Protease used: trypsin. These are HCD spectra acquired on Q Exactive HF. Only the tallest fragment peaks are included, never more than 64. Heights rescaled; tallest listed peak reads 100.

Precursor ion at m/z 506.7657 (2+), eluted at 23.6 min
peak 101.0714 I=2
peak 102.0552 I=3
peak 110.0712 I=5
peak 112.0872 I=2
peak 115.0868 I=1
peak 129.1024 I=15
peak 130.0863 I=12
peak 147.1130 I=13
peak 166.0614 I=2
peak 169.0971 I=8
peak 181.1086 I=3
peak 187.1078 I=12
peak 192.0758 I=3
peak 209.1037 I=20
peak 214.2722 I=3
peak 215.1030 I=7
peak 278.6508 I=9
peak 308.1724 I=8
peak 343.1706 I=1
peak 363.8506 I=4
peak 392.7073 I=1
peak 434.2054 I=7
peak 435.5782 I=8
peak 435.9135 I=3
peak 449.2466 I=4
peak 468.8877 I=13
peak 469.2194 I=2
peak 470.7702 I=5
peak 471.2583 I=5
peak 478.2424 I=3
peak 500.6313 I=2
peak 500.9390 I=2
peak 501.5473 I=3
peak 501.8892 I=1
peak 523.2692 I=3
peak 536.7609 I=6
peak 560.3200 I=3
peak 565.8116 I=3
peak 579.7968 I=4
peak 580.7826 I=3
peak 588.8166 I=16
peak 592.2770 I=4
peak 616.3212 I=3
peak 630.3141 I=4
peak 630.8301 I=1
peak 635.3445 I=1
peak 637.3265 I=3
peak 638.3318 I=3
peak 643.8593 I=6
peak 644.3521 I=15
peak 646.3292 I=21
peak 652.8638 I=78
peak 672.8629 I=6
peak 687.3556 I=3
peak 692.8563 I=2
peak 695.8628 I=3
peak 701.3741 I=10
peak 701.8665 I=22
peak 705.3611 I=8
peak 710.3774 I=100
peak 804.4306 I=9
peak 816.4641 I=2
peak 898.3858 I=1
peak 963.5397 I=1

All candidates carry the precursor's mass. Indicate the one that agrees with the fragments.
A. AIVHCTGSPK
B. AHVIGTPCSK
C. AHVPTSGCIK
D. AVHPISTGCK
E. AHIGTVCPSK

B, namely AHVIGTPCSK.

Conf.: 99%
Labelled peaks: imm H (110.0712) | y1-H2O+ (129.1024) | y1-NH3+ (130.0863) | y1+ (147.1130) | a2+ (181.1086) | b2+ (209.1037) | b3+ (308.1724) | y4+ (434.2054) | y6+ (592.2770) | y7-H2O+ (687.3556) | y7+ (705.3611) | y8+ (804.4306)